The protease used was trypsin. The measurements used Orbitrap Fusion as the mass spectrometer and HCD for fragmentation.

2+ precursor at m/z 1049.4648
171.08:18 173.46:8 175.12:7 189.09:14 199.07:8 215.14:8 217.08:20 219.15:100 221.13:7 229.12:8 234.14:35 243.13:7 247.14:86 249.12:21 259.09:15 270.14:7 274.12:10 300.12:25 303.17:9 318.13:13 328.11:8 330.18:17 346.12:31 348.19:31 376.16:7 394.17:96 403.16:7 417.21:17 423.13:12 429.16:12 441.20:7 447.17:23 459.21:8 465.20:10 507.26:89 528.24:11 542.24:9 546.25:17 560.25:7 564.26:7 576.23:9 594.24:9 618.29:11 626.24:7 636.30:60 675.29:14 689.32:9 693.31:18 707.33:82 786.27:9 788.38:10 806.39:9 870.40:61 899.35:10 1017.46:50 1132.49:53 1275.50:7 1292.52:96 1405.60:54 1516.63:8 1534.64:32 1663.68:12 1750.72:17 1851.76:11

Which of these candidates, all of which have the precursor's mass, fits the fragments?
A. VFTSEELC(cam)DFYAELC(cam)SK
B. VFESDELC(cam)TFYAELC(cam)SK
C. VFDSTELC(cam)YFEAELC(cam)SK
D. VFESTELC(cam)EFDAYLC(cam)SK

The answer is VFTSEELC(cam)DFYAELC(cam)SK, option A.

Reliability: 0.99
Peaks accounted for: 234.14 (y2), 394.17 (y3), 507.26 (y4), 636.30 (y5), 707.33 (y6), 870.40 (y7), 1017.46 (y8), 1132.49 (y9), 1292.52 (y10), 1405.60 (y11), 1534.64 (y12), 1663.68 (y13), 1750.72 (y14), 1851.76 (y15), 247.14 (b2), 348.19 (b3), 564.26 (b5), 693.31 (b6), 806.39 (b7), 376.16 (y3-H2O), 618.29 (y5-H2O), 1275.50 (y10-NH3), 1516.63 (y12-H2O), 330.18 (b3-H2O), 417.21 (b4-H2O), 546.25 (b5-H2O), 675.29 (b6-H2O), 788.38 (b7-H2O), 219.15 (a2), 171.08 (internal TS-H2O), 189.09 (internal TS), 199.07 (internal SE-H2O), 215.14 (internal EL-CO), 217.08 (internal SE), 221.13 (internal FT-CO), 243.13 (internal EL), 249.12 (internal FT), 259.09 (internal EE), 274.12 (internal LC(cam)), 300.12 (internal TSE-H2O), 318.13 (internal TSE), 328.11 (internal SEE-H2O), 346.12 (internal SEE), 403.16 (internal ELC(cam)), 423.13 (internal C(cam)DF), 447.17 (internal TSEE), 459.21 (internal SEEL), 465.20 (internal FTSE)